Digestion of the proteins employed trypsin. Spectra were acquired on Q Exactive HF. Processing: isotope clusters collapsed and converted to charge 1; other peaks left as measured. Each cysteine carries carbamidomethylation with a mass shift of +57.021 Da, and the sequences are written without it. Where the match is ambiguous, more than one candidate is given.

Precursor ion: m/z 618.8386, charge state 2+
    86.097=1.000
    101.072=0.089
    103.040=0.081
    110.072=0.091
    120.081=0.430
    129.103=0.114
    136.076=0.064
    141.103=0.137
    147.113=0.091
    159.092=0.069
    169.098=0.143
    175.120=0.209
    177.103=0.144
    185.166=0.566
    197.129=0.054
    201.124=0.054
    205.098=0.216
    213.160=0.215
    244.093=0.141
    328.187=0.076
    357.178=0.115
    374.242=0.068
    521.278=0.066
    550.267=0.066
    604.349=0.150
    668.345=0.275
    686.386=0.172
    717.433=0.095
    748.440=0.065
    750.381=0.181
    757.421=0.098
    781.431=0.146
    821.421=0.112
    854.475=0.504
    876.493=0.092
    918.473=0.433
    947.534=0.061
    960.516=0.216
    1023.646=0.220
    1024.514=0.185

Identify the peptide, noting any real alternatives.
VLDQIFM(ox)NLK [very high]

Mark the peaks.
86.097 immonium L/I, 101.072 immonium Q, 120.081 immonium F, 129.103 y1-H2O, 147.113 y1, 185.166 a2, 213.160 b2, 244.093 int. DQ, 328.187 b3, 357.178 int. LDQ, 374.242 y3, 521.278 y4, 604.349 y5-CH4SO, 668.345 y5, 717.433 y6-CH4SO, 781.431 y6, 960.516 y8-CH4SO, 1024.514 y8

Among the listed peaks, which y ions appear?
y1, y3, y4, y5, y6 and y8.

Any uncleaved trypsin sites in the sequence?
Missed cleavages: none.